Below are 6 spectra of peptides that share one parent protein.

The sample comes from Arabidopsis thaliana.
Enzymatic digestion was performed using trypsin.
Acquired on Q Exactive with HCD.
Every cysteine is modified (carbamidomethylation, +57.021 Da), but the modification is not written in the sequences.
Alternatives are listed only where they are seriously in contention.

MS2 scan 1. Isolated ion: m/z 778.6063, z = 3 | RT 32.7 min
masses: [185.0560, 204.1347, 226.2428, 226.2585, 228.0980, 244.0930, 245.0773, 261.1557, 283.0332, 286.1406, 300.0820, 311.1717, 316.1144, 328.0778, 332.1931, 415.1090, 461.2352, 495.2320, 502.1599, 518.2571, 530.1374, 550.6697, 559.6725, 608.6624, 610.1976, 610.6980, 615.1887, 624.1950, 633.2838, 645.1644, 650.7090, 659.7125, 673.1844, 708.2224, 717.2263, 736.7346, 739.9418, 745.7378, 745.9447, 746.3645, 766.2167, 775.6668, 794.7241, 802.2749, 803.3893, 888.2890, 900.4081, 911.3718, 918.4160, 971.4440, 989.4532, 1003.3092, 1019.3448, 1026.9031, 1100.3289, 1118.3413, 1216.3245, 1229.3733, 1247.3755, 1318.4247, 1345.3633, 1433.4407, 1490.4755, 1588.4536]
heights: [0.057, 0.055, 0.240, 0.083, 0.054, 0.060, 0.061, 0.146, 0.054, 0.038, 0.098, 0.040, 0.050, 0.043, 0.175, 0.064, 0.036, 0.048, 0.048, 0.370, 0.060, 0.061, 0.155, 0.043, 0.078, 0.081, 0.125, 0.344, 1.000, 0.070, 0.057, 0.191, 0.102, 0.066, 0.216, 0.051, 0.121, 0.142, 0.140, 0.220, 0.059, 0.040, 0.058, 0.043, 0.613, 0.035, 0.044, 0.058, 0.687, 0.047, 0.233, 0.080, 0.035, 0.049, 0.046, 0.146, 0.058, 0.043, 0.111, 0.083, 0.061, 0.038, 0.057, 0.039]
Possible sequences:
* DS(ph)DDDDKDDDEADGLDGEAGGK (near certain, 99%)
Peaks accounted for:
* 633.2838 = y7
* 918.4160 = y10
* 803.3893 = y9
* 518.2571 = y6
* 624.1950 = b11-H3PO4++
* 989.4532 = y11
* 746.3645 = y8
* 717.2263 = b13-H3PO4++
* 659.7125 = b12-H3PO4++
* 332.1931 = y4
* 559.6725 = b10-H3PO4++
* 261.1557 = y3
* 1118.3413 = b10-H3PO4
* 745.7378 = b14-H3PO4++
* 745.9447 = prec-H3PO4+++
* 1247.3755 = b11-H3PO4
* 673.1844 = b11++
* 300.0820 = b3-H3PO4
* 1318.4247 = b12-H3PO4
* 1003.3092 = b9-H3PO4
* 645.1644 = b6-H3PO4
* 415.1090 = b4-H3PO4
* 245.0773 = int(DE)
* 1345.3633 = b11
* 244.0930 = int(ADG)
* 530.1374 = b5-H3PO4
* 766.2167 = b13++
* 1216.3245 = b10
* 794.7241 = b14++
* 911.3718 = y18++
* 185.0560 = b2-H3PO4
* 1490.4755 = b14-H3PO4
* 204.1347 = y2
* 283.0332 = b2
* 316.1144 = int(DEA)
* 495.2320 = y11++
* 502.1599 = b9-H3PO4++
* 971.4440 = y11-H2O
* 900.4081 = y10-H2O
* 608.6624 = b10++
* 802.2749 = b15-H3PO4++
* 1588.4536 = b14
* 286.1406 = int(DGL)
* 1433.4407 = b13-H3PO4
* 461.2352 = y5
* 888.2890 = b8-H3PO4

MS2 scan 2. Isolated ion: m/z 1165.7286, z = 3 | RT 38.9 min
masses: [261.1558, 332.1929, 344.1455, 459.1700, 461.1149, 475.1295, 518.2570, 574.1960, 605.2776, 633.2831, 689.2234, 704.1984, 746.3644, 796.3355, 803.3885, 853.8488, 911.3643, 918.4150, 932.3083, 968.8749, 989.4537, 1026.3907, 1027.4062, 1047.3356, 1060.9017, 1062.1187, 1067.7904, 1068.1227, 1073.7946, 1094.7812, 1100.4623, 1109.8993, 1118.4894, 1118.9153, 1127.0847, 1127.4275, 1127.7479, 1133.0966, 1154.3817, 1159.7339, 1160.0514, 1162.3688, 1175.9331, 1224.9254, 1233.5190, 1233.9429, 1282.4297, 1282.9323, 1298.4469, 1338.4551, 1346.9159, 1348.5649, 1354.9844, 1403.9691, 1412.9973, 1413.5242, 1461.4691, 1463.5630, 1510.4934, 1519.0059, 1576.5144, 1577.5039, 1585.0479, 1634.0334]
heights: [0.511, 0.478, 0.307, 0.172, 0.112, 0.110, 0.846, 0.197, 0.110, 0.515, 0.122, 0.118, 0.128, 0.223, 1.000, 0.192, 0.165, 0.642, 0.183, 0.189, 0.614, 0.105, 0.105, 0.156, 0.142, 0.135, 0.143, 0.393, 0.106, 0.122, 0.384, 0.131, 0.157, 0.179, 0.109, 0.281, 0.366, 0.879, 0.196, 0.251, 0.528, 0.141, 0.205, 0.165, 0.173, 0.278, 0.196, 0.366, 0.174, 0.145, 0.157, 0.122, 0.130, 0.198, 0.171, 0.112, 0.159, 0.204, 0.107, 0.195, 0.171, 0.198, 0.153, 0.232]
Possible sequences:
* VEDDDDNEDDDS(ph)DDDDKDDDEADGLDGEAGGK (near certain, 99%)
Peaks accounted for:
* 803.3885 = y9
* 518.2570 = y6
* 918.4150 = y10
* 989.4537 = y11
* 1160.0514 = prec-NH3+++
* 633.2831 = y7
* 261.1558 = y3
* 332.1929 = y4
* 1282.9323 = y24++ 13C
* 344.1455 = b3
* 1159.7339 = prec-H2O+++
* 1634.0334 = y30++
* 796.3355 = y16++
* 1175.9331 = y23-H3PO4++
* 1463.5630 = y15
* 1403.9691 = y26++
* 574.1960 = b5
* 1282.4297 = y24++
* 1519.0059 = y28++
* 853.8488 = y17++
* 968.8749 = y19++
* 932.3083 = b8
* 1233.5190 = y13
* 459.1700 = b4
* 1576.5144 = y29++
* 1224.9254 = y23++
* 911.3643 = y18++
* 1461.4691 = y27++
* 1118.4894 = y12
* 1047.3356 = b9
* 1585.0479 = y30-H3PO4++
* 1338.4551 = y25-NH3++
* 1060.9017 = y21-H3PO4++
* 1162.3688 = b10
* 1109.8993 = y21++
* 1354.9844 = y26-H3PO4++
* 746.3644 = y8
* 1348.5649 = y14
* 689.2234 = b6
* 461.1149 = int(DDDD)
* 475.1295 = int(EDDD)
* 1510.4934 = y28-NH3++
* 1026.3907 = y20++

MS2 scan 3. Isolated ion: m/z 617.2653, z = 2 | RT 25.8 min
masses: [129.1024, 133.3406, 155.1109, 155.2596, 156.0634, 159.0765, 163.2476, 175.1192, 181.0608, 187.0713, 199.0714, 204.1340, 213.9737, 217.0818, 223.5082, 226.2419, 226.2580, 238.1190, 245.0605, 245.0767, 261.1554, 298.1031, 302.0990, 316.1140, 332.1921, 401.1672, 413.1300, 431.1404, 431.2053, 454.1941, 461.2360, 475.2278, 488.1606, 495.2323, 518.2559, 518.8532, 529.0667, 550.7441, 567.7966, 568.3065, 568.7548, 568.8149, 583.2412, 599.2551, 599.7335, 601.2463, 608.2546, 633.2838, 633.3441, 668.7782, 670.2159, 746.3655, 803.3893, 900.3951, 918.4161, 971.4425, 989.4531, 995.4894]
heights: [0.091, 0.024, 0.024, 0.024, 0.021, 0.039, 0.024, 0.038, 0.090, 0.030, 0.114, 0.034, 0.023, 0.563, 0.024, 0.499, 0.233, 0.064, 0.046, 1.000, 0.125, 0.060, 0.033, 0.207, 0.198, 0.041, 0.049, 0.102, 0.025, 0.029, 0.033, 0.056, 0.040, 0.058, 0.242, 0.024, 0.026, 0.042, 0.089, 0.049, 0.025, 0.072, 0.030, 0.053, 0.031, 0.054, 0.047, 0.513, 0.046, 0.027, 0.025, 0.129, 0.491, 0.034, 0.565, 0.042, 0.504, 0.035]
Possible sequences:
* DEADGLDGEAGGK (near certain, 99%)
Peaks accounted for:
* 245.0767 = b2
* 918.4161 = y10
* 217.0818 = a2
* 633.2838 = y7
* 989.4531 = y11
* 803.3893 = y9
* 518.2559 = y6
* 316.1140 = b3
* 332.1921 = y4
* 746.3655 = y8
* 261.1554 = y3
* 431.1404 = b4
* 129.1024 = y1-H2O
* 298.1031 = b3-H2O
* 495.2323 = y11++
* 601.2463 = b6
* 413.1300 = b4-H2O
* 608.2546 = prec-H2O++
* 550.7441 = y12-H2O++
* 971.4425 = y11-H2O
* 401.1672 = int(DGLD)
* 488.1606 = b5
* 159.0765 = int(AD-CO)
* 204.1340 = y2
* 461.2360 = y5
* 302.0990 = int(DGE)
* 187.0713 = int(AD)
* 583.2412 = b6-H2O

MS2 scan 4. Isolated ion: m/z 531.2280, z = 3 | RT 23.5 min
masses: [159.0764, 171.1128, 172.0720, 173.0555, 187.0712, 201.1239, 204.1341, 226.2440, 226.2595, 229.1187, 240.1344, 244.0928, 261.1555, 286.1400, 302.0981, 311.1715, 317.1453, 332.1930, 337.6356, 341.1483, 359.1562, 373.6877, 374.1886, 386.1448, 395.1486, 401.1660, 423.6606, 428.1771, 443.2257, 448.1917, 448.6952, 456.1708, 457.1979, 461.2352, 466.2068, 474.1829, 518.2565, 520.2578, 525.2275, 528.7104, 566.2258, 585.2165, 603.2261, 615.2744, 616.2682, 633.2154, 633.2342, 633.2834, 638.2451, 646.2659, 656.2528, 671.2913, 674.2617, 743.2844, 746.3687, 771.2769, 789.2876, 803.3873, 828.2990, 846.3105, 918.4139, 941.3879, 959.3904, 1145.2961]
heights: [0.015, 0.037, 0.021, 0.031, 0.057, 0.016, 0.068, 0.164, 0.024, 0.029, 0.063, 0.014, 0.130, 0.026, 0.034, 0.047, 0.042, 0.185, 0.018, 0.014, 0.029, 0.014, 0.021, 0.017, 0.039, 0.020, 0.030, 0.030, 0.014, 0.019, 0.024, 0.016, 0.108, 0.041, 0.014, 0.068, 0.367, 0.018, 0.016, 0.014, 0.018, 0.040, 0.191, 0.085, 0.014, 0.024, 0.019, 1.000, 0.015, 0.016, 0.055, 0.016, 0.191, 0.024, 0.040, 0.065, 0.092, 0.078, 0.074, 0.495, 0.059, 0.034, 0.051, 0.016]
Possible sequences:
* KDDDEADGLDGEAGGK (near certain, 99%)
Peaks accounted for:
* 633.2834 = y7
* 846.3105 = b8
* 518.2565 = y6
* 603.2261 = b5
* 674.2617 = b6
* 332.1930 = y4
* 261.1555 = y3
* 789.2876 = b7
* 615.2744 = y7-H2O
* 803.3873 = y9
* 828.2990 = b8-H2O
* 474.1829 = b4
* 204.1341 = y2
* 771.2769 = b7-H2O
* 918.4139 = y10
* 187.0712 = int(AD)
* 656.2528 = b6-H2O
* 959.3904 = b9
* 317.1453 = y7++
* 461.2352 = y5
* 746.3687 = y8
* 585.2165 = b5-H2O
* 395.1486 = b7++
* 171.1128 = int(GL)
* 302.0981 = int(DGE)
* 941.3879 = b9-H2O
* 173.0555 = int(DG)
* 423.6606 = b8++
* 359.1562 = b3
* 229.1187 = int(LD)
* 286.1400 = int(DGL)
* 401.1660 = int(DGLD)
* 566.2258 = b11++
* 337.6356 = b6++
* 386.1448 = b7-H2O++
* 525.2275 = prec-H2O+++
* 456.1708 = b4-H2O
* 201.1239 = int(LD-CO)
* 646.2659 = a6
* 159.0764 = int(AD-CO)
* 528.7104 = b10-H2O++
* 244.0928 = int(ADG)
* 443.2257 = y5-H2O
* 373.6877 = y8++
* 341.1483 = b3-H2O

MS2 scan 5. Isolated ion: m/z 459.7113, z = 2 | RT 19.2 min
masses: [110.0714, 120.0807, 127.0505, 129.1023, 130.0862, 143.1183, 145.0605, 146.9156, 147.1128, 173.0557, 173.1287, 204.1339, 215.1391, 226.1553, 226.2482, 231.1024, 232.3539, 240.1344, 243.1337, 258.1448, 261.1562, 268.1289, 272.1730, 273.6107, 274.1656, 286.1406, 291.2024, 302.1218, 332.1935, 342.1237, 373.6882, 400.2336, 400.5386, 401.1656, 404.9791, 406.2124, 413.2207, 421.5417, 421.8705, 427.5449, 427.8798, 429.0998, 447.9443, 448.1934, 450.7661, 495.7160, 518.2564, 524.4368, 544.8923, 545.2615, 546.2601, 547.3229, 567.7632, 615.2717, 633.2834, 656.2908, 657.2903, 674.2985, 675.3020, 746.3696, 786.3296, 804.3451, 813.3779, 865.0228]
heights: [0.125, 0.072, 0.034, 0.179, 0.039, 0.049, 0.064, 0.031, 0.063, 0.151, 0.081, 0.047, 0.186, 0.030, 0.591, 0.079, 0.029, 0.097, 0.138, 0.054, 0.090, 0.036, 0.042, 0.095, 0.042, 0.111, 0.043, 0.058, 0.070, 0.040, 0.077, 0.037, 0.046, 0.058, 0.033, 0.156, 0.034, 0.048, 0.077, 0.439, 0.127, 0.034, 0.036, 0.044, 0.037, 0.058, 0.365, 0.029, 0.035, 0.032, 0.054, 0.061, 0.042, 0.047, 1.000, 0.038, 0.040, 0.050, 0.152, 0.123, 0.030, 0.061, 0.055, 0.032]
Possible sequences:
* DGLDGEAGGK (near certain, 99%)
Peaks accounted for:
* 633.2834 = y7
* 518.2564 = y6
* 129.1023 = y1-H2O
* 173.0557 = b2
* 746.3696 = y8
* 286.1406 = b3
* 261.1562 = y3
* 373.6882 = y8++
* 332.1935 = y4
* 145.0605 = a2
* 147.1128 = y1
* 401.1656 = b4
* 258.1448 = a3
* 615.2717 = y7-H2O
* 204.1339 = y2
* 130.0862 = y1-NH3
* 268.1289 = b3-H2O

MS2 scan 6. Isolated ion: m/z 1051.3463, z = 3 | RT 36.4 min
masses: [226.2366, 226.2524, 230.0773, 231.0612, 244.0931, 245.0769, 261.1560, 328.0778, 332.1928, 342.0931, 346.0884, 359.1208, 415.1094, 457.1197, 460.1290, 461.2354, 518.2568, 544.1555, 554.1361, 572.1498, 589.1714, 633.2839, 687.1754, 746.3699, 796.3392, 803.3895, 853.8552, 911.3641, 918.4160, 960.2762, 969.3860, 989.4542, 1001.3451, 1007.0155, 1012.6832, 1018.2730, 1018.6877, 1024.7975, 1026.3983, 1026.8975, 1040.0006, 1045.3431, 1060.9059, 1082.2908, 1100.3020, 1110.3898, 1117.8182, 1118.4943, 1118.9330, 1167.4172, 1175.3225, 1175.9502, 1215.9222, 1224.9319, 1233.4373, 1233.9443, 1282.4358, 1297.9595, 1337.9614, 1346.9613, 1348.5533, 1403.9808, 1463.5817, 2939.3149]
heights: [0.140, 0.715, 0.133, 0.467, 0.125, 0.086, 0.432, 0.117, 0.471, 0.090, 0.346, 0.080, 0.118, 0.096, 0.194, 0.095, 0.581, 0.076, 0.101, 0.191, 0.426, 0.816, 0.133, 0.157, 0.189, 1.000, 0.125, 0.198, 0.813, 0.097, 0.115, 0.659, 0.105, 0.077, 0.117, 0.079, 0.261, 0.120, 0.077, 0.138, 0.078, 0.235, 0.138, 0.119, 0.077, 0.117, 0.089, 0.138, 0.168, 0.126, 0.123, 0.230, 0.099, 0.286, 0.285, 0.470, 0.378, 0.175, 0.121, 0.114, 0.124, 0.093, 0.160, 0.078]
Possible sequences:
* DDDNEDDDS(ph)DDDDKDDDEADGLDGEAGGK (near certain, 99%)
Peaks accounted for:
* 803.3895 = y9
* 633.2839 = y7
* 918.4160 = y10
* 989.4542 = y11
* 518.2568 = y6
* 332.1928 = y4
* 1233.9443 = y24-H3PO4++ 13C
* 231.0612 = b2
* 261.1560 = y3
* 589.1714 = b5
* 1282.4358 = y24++
* 346.0884 = b3
* 1224.9319 = y23++
* 1233.4373 = y24-H3PO4++
* 1018.6877 = prec-H3PO4+++
* 1045.3431 = prec-H2O+++
* 911.3641 = y18++
* 460.1290 = b4
* 572.1498 = b5-NH3
* 796.3392 = y16++
* 1297.9595 = y25-H3PO4++
* 1463.5817 = y15
* 746.3699 = y8
* 1026.8975 = y20++ 13C
* 1060.9059 = y21-H3PO4++
* 1118.4943 = y12
* 230.0773 = int(DN)
* 687.1754 = b6-NH3
* 1167.4172 = y22++
* 244.0931 = int(NE)
* 853.8552 = y17++
* 1348.5533 = y14
* 1175.3225 = b20++
* 1337.9614 = y25-H2O++
* 1082.2908 = b18++
* 328.0778 = b3-H2O
* 1346.9613 = y25++
* 1215.9222 = y23-H2O++
* 461.2354 = y5
* 1403.9808 = y26++
* 1117.8182 = b19++
* 245.0769 = int(ED)
* 359.1208 = int(DNE)
* 1026.3983 = y20++

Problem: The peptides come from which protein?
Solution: Nascent polypeptide-associated complex subunit alpha-like protein 1 (At3g12390, Q9LHG9).

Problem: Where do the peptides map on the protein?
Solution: VEDDDDNEDDDSDDDDKDDDEADGLDGEAGGK (25-56), DDDNEDDDSDDDDKDDDEADGLDGEAGGK (28-56), DSDDDDKDDDEADGLDGEAGGK (35-56), KDDDEADGLDGEAGGK (41-56), DEADGLDGEAGGK (44-56), DGLDGEAGGK (47-56).

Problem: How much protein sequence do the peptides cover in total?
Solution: Covered residues: 32/203 (16%).